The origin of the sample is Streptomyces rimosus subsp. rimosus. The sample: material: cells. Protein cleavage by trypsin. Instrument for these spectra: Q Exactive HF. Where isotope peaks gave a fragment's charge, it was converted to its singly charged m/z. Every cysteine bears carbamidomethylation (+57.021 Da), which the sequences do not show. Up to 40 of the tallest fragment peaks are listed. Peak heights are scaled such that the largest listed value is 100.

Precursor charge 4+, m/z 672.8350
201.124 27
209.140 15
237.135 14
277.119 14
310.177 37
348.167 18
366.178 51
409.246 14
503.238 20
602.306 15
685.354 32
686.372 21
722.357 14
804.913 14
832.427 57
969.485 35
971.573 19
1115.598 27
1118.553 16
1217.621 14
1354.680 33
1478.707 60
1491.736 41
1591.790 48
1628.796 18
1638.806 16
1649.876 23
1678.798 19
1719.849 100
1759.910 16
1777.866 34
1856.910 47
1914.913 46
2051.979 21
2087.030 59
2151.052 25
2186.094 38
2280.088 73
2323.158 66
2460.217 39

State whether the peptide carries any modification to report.
Negative.

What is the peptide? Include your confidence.
DIHHVSEFDRLEIQHFFEVYK, 0.99

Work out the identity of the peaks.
[(310.177, "y2"), (409.246, "y3"), (685.354, "y5"), (832.427, "y6"), (969.485, "y7"), (2087.030, "y16"), (2186.094, "y17"), (2323.158, "y18"), (2460.217, "y19"), (366.178, "b3"), (503.238, "b4"), (602.306, "b5"), (1478.707, "b12"), (1591.790, "b13"), (1719.849, "b14"), (1856.910, "b15"), (2151.052, "b17"), (2280.088, "b18"), (348.167, "b3-H2O"), (201.124, "a2"), (209.140, "int(HV-CO)"), (237.135, "int(HV)"), (277.119, "int(EF)")]